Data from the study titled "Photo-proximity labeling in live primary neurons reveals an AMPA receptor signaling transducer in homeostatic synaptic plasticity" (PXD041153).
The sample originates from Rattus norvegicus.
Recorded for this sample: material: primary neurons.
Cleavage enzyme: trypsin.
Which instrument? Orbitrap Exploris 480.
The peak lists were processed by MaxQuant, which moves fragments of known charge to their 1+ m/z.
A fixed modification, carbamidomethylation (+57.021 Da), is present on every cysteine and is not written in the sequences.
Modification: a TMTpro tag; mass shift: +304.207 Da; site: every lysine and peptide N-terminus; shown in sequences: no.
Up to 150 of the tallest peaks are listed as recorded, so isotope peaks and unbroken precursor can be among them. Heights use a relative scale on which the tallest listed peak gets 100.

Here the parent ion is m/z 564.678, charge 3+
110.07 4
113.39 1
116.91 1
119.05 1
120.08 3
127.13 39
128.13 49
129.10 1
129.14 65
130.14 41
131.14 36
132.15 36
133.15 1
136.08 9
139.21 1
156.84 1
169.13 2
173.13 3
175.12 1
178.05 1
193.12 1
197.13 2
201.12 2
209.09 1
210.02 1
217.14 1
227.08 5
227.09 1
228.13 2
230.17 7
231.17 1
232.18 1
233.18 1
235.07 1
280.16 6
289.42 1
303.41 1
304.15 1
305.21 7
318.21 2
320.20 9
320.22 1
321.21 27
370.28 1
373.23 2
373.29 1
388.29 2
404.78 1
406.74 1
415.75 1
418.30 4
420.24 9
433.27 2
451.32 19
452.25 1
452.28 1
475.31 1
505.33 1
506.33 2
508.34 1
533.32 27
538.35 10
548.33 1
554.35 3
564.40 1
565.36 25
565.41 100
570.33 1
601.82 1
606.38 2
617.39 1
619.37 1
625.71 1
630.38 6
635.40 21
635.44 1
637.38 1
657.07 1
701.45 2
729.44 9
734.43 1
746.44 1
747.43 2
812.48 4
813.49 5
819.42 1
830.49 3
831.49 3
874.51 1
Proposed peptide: DIPVTVQPSK, probability 99%
Monoisotopic mass: 1691.0115 Da
Share of listed intensity explained: 61%
Bonds covered: 8 of 9
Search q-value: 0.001
Taxon: Rattus norvegicus
Neutral mass: 1691.012 Da
Peak identities: 127.13 reporter, 128.13 reporter, 129.14 reporter, 130.14 reporter, 131.14 reporter, 132.15 reporter, 133.15 reporter, 169.13 internal PV-CO, 173.13 internal VT-CO, 197.13 internal PV, 201.12 internal VT, 228.13 internal VQ, 305.21 cleaved tag, 318.21 y3²⁺, 373.23 y4-H2O²⁺, 420.24 b1, 451.32 y1, 505.33 a2, 533.32 b2, 538.35 y2, 617.39 y3-H2O, 630.38 b3, 635.40 y3, 701.45 a4, 729.44 b4, 746.44 y4-NH3, 812.48 b5-H2O, 830.49 b5